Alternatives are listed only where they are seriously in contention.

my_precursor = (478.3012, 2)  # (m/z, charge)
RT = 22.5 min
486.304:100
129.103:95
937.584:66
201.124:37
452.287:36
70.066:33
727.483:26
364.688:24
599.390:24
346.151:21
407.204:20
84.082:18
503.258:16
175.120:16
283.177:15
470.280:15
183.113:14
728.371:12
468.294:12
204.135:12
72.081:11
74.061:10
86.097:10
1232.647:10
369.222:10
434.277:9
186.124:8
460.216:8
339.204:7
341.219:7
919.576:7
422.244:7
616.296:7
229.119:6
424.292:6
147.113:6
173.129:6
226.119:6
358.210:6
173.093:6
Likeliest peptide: EVKLPGKGK 0.99
Elemental formula: C43H78N12O12 | Precursor mass error: +1.7 ppm | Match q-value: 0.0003 | Taxon: Homo sapiens | Observed mass: 954.588 Da
Peaks accounted for:
486.30: y5
129.10: y1-H2O
201.12: a2
452.29: b4-H2O
70.07: imm. P
727.48: y7
599.39: y6
84.08: imm. K-NH3
283.18: int. PGK
204.14: y2
72.08: imm. V
86.10: imm. L/I
186.12: y2-H2O
339.20: b3-H2O
229.12: b2
147.11: y1

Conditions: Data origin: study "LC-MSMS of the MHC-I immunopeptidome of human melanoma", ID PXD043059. Sampled organism(s): Homo sapiens. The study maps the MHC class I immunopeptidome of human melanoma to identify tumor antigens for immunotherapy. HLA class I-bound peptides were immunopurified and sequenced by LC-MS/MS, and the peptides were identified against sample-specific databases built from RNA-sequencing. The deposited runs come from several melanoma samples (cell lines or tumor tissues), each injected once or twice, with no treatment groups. Sample conditions: extract: MHC class I immunoprecipitated peptides. Protease digestion: not performed. Which instrument? orbitrap.